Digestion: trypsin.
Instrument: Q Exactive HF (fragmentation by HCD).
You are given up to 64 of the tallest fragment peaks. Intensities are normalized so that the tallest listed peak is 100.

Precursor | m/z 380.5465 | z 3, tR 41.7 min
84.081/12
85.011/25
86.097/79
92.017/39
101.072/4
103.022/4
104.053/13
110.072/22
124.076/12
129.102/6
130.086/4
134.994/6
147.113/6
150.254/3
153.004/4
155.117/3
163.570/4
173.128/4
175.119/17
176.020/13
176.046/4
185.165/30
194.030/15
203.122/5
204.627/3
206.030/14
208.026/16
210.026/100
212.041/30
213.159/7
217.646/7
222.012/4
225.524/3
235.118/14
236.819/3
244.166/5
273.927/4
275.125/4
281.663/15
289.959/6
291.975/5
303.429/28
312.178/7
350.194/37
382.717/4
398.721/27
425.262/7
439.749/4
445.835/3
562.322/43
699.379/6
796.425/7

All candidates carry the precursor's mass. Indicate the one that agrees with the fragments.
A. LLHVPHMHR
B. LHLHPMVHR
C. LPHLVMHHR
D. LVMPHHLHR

D - LVMPHHLHR. Matched fragment ions of the b and y series: 2 for A, 2 for B, 2 for C and 10 for D.

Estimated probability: 99%
What each peak is: y(1) at 175.119, y(2) at 312.178, y(3) at 425.262, y(4) at 562.322, y(4) 2+ at 281.663, y(5) at 699.379, y(5) 2+ at 350.194, y(6) at 796.425, y(6) 2+ at 398.721, b(2) at 213.159, a(2) at 185.165, internal-PH at 235.118, internal-HH at 275.125, imm(L/I) at 86.097, imm(M) at 104.053, imm(H) at 110.072